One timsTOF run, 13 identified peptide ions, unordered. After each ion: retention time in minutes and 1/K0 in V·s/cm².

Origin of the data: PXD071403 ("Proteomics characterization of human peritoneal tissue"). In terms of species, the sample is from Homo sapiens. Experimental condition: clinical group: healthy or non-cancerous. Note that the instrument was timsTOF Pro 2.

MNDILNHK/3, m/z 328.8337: 12.6 min, 1/K0 0.684
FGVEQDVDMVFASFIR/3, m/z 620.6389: 86.5 min, 1/K0 0.896
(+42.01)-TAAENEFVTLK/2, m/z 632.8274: 31.9 min, 1/K0 0.939
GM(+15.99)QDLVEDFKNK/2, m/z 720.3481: 29.3 min, 1/K0 1.036
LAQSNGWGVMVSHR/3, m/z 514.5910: 32.3 min, 1/K0 0.818
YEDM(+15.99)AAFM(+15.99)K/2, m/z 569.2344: 15.3 min, 1/K0 0.903
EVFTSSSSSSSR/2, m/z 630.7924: 8.6 min, 1/K0 0.928
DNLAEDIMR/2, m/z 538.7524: 52.5 min, 1/K0 0.850
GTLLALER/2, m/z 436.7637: 36.8 min, 1/K0 0.807
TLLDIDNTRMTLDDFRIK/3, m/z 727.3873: 66.6 min, 1/K0 0.970
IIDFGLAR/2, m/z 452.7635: 53.0 min, 1/K0 0.818
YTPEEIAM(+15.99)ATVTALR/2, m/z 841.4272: 72.6 min, 1/K0 1.070
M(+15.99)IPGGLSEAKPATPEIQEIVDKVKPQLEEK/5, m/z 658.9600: 62.5 min, 1/K0 0.985